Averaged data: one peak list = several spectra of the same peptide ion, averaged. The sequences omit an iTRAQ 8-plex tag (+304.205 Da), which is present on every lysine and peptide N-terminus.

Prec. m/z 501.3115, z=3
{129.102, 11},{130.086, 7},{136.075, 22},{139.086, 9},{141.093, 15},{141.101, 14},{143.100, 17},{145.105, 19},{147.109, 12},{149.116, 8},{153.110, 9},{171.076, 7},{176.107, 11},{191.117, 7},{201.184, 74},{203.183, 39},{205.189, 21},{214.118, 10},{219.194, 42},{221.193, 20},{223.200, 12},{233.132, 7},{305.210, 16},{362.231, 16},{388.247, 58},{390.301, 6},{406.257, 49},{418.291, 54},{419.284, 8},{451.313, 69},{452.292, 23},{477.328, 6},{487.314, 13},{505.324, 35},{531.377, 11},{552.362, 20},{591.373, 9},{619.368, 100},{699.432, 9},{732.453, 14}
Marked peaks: 451.313 (y1), 552.362 (y2), 699.432 (y3), 406.257 (b1), 505.324 (b2), 619.368 (b3), 732.453 (b4), 487.314 (b2-H2O), 477.328 (a2), 591.373 (a3), 305.210 (whole tag)
Proposed peptide: TVNLAFTK, probability 99%
Modifications: only the fixed ones
Elemental formula: C55[13C]14H116N16[15N]2O18
Organism: Arabidopsis thaliana
Order not fixed by the main ion series: none

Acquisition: The sample derives from Arabidopsis thaliana. The fragments were produced by HCD.